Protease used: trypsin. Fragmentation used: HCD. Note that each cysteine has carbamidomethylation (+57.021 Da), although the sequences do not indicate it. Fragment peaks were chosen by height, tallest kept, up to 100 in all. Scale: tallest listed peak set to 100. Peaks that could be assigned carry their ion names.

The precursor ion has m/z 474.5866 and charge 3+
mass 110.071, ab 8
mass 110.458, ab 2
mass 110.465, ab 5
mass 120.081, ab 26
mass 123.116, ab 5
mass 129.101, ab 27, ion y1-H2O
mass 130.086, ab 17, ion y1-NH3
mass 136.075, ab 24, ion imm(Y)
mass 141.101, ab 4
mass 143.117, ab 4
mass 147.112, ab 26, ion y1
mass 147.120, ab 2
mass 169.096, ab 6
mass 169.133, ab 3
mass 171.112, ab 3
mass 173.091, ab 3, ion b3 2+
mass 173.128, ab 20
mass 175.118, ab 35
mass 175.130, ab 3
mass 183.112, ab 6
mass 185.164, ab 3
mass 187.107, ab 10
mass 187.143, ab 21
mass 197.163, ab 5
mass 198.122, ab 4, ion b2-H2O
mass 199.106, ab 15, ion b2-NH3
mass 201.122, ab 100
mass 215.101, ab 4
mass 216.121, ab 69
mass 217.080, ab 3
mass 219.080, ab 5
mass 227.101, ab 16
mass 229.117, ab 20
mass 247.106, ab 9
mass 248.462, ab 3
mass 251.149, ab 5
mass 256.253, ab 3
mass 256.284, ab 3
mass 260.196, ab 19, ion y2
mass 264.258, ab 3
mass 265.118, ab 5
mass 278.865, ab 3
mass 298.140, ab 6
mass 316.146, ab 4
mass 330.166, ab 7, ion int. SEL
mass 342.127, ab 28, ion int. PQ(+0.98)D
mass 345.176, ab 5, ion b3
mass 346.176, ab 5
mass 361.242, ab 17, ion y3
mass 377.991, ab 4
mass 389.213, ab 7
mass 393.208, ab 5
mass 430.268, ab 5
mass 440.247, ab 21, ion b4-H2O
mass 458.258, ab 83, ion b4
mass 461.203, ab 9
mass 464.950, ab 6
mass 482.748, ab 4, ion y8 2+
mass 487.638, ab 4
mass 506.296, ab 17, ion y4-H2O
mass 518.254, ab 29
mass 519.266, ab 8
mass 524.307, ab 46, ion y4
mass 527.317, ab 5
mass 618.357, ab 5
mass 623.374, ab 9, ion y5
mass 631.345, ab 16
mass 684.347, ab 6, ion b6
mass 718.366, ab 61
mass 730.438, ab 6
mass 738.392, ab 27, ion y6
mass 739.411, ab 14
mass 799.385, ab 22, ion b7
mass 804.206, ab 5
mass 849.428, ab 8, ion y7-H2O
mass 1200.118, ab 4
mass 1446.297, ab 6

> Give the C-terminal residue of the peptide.
Lysine (K)

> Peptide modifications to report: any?
Yes, the peptide bears deamidation on Q6.

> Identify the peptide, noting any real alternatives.
KSELPQ(+0.98)DVYTIK (99%)

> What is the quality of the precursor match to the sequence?
The theoretical value, m/z 474.5889, yields a relative error of -4.9 ppm.

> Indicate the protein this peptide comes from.
Serine/threonine-protein phosphatase 2A 56 kDa regulatory subunit delta isoform (PPP2R5D, Q14738), residues 572 to 583.